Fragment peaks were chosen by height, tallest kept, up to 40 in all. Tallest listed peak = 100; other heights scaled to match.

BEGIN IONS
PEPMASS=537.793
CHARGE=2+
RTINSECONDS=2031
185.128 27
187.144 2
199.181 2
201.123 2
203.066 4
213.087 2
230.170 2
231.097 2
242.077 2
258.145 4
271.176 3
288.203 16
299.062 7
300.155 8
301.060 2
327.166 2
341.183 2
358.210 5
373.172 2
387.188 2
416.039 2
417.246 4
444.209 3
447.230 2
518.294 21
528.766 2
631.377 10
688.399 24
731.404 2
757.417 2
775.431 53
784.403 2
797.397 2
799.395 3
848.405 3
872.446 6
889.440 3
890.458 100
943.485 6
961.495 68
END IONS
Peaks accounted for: 288.203 = y2; 417.246 = y3; 518.294 = y4; 631.377 = y5; 688.399 = y6; 775.431 = y7; 890.458 = y8; 961.495 = y9; 185.128 = b2; 300.155 = b3; 387.188 = b4; 444.209 = b5; 271.176 = y2-NH3; 757.417 = y7-H2O; 872.446 = y8-H2O; 943.485 = y9-H2O; 203.066 = internal DS; 213.087 = internal TE-H2O; 231.097 = internal TE; 258.145 = internal SGI; 373.172 = internal DSGI
Potential peptides:
* IADSGITELR - firm, 99%
Theoretical neutral mass: 1073.5717 Da
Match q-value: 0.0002
Protein match: Cell division protein FtsZ (ftsZ, Q8KGD8)
Organism: Chlorobaculum tepidum
Precursor neutral mass: 1073.571 Da

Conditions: This one is from Chlorobaculum tepidum TLS. The sample: material: extracellular sulfur globules; time: 20 hours post incubation. Peptides were generated by digestion with trypsin. Method used for fragmentation: HCD.